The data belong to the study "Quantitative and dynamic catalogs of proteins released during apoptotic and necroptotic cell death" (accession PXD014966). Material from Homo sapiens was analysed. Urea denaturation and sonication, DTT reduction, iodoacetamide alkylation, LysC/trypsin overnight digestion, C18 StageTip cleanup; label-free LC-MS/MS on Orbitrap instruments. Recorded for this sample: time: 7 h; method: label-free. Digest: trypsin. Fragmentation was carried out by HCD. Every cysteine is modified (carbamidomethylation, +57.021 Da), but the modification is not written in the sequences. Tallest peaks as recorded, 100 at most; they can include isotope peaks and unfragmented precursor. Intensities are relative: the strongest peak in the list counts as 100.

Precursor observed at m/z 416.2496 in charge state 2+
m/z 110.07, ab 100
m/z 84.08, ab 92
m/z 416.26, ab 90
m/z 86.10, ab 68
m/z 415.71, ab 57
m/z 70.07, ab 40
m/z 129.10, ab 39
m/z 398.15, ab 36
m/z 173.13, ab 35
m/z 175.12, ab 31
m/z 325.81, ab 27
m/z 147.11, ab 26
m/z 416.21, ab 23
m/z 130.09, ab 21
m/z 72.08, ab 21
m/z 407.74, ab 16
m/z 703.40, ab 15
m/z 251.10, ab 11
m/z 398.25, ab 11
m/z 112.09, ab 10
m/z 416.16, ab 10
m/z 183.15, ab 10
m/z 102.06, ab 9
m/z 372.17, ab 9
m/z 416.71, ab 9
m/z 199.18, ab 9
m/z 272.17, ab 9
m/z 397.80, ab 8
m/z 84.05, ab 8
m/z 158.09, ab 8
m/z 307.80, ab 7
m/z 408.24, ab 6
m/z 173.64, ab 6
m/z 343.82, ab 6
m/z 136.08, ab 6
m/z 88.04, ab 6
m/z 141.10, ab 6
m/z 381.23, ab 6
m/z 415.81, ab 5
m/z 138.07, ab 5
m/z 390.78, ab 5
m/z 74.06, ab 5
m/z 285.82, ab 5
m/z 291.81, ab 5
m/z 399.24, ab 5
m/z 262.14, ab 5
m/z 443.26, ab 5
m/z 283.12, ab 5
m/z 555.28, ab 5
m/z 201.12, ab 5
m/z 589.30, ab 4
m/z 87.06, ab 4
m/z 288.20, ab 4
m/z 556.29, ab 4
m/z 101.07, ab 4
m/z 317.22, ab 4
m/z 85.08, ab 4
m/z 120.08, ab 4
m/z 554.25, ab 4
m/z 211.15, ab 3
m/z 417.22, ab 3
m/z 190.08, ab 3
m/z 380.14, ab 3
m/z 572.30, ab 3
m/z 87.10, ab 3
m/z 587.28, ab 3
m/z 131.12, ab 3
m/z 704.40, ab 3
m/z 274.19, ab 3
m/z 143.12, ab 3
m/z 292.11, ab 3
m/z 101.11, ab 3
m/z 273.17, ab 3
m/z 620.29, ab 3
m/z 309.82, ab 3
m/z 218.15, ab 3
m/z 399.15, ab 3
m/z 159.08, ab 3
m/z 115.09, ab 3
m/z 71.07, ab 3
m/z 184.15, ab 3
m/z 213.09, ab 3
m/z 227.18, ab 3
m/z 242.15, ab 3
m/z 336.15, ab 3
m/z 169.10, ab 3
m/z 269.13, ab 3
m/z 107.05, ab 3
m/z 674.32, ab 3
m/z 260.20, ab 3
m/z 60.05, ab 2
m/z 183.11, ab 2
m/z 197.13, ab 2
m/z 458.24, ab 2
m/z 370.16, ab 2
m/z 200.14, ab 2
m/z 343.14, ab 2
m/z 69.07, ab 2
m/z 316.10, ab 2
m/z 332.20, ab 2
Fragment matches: y1 at 147.11, y2 at 260.20, y3 at 317.22, y7 at 703.40, b6 at 572.30, y1-H2O at 129.10, y1-NH3 at 130.09, b2-NH3 at 169.10, b6-NH3 at 555.28, a1 at 101.11, parent-NH3²⁺ at 407.74, imm S at 60.05, imm E-H2O at 84.05, imm K-NH3 at 84.08, imm L/I at 86.10, imm E at 102.06, imm K-NH3+i at 85.08, imm L/I+i at 87.10, parent-NH3²⁺+i at 408.24, y7+i at 704.40
Candidates:
1) KGESLGIK (30%)